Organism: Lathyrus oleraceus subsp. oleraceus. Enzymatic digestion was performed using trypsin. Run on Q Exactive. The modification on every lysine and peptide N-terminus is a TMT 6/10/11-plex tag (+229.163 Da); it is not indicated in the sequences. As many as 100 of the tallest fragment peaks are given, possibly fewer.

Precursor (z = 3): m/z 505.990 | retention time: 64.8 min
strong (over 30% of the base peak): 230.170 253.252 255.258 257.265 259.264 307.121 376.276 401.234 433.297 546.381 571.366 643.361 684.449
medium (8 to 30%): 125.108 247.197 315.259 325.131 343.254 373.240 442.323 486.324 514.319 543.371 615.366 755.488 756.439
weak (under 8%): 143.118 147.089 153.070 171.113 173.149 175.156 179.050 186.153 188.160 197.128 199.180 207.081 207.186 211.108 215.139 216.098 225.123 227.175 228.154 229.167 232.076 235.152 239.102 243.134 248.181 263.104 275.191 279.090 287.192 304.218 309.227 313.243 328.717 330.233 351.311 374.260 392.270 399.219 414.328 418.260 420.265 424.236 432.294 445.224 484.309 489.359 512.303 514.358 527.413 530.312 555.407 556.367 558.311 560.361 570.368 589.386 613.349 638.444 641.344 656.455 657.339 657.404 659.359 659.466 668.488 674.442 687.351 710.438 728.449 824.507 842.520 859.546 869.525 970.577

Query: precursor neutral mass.
The neutral mass is 1514.948 Da, from (m/z − 1.00728) × 3.

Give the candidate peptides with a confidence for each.
IVEIASQLGK 99%

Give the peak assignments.
b3 (571.366), y2 (433.297), tag ion (230.170), y3 (546.381), b4 (684.449), y1 (376.276), b2 (442.323), b1 (343.254), b5 (755.488), a1 (315.259), a3 (543.371), a4 (656.455), b6-H2O (824.507), a2 (414.328), y4 (674.442), b6 (842.520), b7 (970.577)

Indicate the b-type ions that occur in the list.
b1, b2, b3, b4, b5, b6 and b7.